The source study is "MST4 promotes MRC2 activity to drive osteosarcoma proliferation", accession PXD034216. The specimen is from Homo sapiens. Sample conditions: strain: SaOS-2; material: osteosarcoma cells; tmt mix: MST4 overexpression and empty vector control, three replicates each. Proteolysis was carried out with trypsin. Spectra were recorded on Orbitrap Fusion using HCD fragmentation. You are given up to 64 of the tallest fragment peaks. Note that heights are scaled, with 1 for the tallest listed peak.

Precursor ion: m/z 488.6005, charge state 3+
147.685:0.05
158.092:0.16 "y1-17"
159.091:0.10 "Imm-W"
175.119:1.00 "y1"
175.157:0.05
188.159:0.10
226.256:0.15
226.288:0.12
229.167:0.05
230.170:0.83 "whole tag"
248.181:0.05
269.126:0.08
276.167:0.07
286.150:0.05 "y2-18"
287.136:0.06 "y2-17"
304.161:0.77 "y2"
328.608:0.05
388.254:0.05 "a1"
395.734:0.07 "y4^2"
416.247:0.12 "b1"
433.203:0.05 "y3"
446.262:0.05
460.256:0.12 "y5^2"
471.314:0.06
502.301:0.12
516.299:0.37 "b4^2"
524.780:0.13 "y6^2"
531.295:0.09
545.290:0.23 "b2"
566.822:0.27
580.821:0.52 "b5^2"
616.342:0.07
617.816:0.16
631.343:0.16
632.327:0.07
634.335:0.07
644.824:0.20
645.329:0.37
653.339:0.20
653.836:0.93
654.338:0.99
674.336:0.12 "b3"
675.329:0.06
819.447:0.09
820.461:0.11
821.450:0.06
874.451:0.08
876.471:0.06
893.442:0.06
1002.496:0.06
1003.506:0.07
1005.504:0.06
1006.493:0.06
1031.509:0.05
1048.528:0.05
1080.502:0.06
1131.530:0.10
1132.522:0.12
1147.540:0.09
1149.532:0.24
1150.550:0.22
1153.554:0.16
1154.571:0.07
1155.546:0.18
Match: [TMT6plex]-WEEK[TMT6plex]EER
Confidence in the match: 99%
Modifications: a TMT 6/10/11-plex tag on the N-terminus and a TMT 6/10/11-plex tag on K4; Formula: C59[13C]8H104N14[15N]2O20; Cleavages seen: 6 of 6; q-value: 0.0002; From protein: Lysocardiolipin acyltransferase 1 (LCLAT1, Q6UWP7); Residues: 308-314; Protein's organism: Homo sapiens; Stretches of unproven order: none